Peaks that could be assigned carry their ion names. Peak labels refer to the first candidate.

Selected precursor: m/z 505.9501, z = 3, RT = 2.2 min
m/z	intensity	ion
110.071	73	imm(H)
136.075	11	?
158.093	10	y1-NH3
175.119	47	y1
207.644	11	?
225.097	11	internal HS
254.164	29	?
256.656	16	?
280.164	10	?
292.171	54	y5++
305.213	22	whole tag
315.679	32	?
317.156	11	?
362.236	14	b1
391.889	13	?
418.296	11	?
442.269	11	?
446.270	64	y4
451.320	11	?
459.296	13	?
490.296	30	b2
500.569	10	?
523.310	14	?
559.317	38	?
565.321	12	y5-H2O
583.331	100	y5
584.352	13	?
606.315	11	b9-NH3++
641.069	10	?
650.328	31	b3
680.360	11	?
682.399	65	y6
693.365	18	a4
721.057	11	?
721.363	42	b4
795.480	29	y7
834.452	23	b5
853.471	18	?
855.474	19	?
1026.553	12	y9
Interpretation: [+304.2071]-GQC[+57.0215]ALVHSALR
Confidence: 0.99
Monoisotopic mass: 1514.8312 Da
Mass error: -1.8 ppm
Share of listed intensity explained: 67%
Bonds covered: 8 of 10
Protein: Protein TANC1 (TANC1, Q9C0D5)
Location: 1001-1011
Observed mass: 1514.828 Da

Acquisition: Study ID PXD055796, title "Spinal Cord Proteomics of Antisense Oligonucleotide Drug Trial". The sample under study is from Homo sapiens. Experimental condition: run type: fraction series; material: spinal cord tissue; extract: high-pH reversed-phase peptide fraction; fraction: 86. Protease for the digest: trypsin. Precursors were fragmented using HCD; instrument: Orbitrap Astral.